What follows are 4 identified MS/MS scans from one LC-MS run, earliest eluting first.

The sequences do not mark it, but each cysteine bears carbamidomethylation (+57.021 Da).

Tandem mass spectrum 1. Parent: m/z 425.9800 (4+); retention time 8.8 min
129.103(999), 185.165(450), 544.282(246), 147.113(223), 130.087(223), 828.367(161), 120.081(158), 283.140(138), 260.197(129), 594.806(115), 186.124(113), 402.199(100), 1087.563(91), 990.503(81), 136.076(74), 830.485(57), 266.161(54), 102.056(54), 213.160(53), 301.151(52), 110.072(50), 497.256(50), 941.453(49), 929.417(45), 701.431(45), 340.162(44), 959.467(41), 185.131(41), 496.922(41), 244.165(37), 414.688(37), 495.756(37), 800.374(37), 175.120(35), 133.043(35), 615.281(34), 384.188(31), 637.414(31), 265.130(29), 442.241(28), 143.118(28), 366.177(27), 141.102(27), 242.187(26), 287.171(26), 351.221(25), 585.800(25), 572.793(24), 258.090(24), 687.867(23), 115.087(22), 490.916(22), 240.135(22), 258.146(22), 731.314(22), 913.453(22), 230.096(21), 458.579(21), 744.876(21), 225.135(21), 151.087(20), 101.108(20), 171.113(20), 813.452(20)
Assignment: LVN[Deamidated]GKTPCEGRVELK - firm
Explained intensity: 66% | Backbone bonds with an ion: 8 of 14 | Protein's organism: Homo sapiens
Annotation: 101.108: immonium K; 102.056: immonium E; 129.103: y1-H2O+; 130.087: y1-NH3+; 133.043: immonium C(cam); 147.113: y1+; 185.165: a2+; 213.160: b2+; 242.187: y2-H2O+; 260.197: y2+; 287.171: int(GKT); 301.151: int(N[Deamidated]GK); 351.221: y6++; 402.199: int(N[Deamidated]GKT); 442.241: int(EGRV); 458.579: y12+++; 495.756: y8++; 496.922: y13+++; 497.256: y13+++ M+1; 544.282: y9++; 585.800: y10-H2O++; 594.806: y10++; 701.431: y6+; 744.876: y13++; 813.452: y7-NH3+; 990.503: y8+; 1087.563: y9+

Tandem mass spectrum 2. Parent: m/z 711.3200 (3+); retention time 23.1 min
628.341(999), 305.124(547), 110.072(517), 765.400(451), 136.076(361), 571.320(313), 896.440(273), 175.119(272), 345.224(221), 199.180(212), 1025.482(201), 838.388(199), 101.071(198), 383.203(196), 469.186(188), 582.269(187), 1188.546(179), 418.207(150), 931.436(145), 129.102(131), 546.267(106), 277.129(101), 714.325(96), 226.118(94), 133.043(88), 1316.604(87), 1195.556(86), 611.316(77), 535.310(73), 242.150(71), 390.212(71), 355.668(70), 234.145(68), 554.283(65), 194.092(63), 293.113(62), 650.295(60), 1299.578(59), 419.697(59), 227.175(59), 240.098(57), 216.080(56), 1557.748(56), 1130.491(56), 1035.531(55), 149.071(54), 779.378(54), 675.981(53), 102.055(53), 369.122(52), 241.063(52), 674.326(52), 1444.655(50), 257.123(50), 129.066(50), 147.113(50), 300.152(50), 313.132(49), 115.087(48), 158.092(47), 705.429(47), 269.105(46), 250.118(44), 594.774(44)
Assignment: [Acetyl]-M[Oxidation]CPQLQQYEMHGPEGLR - firm
Explained intensity: 61% | Backbone bonds with an ion: 11 of 16 | Protein's organism: Homo sapiens
Annotation: 101.071: immonium Q; 102.055: immonium E; 110.072: immonium H; 133.043: immonium C(cam); 136.076: immonium Y; 158.092: y1-NH3+; 175.119: y1+; 226.118: int(PQ); 242.150: int(QL); 257.123: int(QQ); 269.105: int(MH); 293.113: int(YE); 345.224: y3+; 383.203: y7++; 571.320: y5+; 594.774: y10++; 611.316: y6-NH3+; 628.341: y6+; 650.295: y11-NH3++; 714.325: y12-NH3++; 765.400: y7+; 779.378: y13++; 896.440: y8+; 1025.482: y9+; 1188.546: y10+; 1299.578: y11-NH3+; 1316.604: y11+; 1444.655: y12+; 1557.748: y13+

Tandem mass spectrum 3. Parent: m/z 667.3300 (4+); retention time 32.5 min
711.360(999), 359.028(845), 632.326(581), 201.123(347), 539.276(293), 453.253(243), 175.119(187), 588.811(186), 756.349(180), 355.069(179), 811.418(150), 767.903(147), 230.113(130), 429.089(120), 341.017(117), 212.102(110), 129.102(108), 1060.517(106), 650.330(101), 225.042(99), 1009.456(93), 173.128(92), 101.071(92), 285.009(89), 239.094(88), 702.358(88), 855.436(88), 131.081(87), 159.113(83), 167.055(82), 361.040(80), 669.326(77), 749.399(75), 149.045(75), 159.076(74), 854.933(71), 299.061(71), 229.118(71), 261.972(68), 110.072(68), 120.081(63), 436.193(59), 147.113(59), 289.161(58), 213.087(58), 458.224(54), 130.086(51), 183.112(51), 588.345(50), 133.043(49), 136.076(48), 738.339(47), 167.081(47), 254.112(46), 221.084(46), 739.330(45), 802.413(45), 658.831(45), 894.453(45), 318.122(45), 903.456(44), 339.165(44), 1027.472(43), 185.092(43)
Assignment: [Carbamyl]-DIQMTQSPSTLSASVGDRVTITCR - good
Explained intensity: 41% | Backbone bonds with an ion: 10 of 23
Annotation: 101.071: immonium Q; 133.043: immonium C(cam); 175.119: y1+; 254.112: b2-H2O+; 318.122: y2-NH3+; 436.193: y3+; 453.253: y7++; 539.276: y9++; 588.811: y10++; 632.326: y11++; 650.330: y5+; 702.358: y13-H2O++; 711.360: y13++; 749.399: y6+; 767.903: y14++; 1060.517: y9-NH3+

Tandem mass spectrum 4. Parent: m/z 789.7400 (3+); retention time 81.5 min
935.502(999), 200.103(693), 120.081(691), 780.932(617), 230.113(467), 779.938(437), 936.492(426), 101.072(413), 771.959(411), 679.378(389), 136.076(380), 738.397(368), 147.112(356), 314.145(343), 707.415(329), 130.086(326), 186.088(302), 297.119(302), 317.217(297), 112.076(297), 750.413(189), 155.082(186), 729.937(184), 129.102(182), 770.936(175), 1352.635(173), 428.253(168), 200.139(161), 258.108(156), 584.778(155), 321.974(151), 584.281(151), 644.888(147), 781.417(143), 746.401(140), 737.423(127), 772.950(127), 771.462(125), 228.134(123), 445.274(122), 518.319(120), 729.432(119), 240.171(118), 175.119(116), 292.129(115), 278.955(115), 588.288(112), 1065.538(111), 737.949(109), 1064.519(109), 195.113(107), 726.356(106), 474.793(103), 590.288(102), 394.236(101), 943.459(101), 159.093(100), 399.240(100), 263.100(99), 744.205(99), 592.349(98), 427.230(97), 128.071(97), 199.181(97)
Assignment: AQNLYQELLTQEGQASFQGLK selected as M+1 - good
Explained intensity: 54% | Backbone bonds with an ion: 12 of 20 | Protein's organism: Homo sapiens
Annotation: 101.072: immonium Q; 120.081: immonium F; 129.102: y1-H2O+; 130.086: y1-NH3+; 136.076: immonium Y; 147.112: y1+; 186.088: int(GQ); 200.103: b2+; 200.139: int(NL-CO); 228.134: int(NL); 230.113: int(TQ); 258.108: int(QE); 292.129: int(YQ); 297.119: b3-NH3+; 314.145: b3+; 317.217: y3+; 427.230: b4+; 428.253: y4-NH3+; 445.274: y4+; 588.288: y11-NH3++; 590.288: b5+; 592.349: y5+; 679.378: y6+; 750.413: y7+; 935.502: y9+; 943.459: b8-NH3+; 1064.519: y10+

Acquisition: The sample was obtained from Homo sapiens. Sample details: material: peripheral blood mononuclear cell culture supernatant; treatment: untreated control; extract: secreted proteins; method: Q Exactive shotgun proteomics. Enzyme: trypsin. Which fragmentation method? HCD.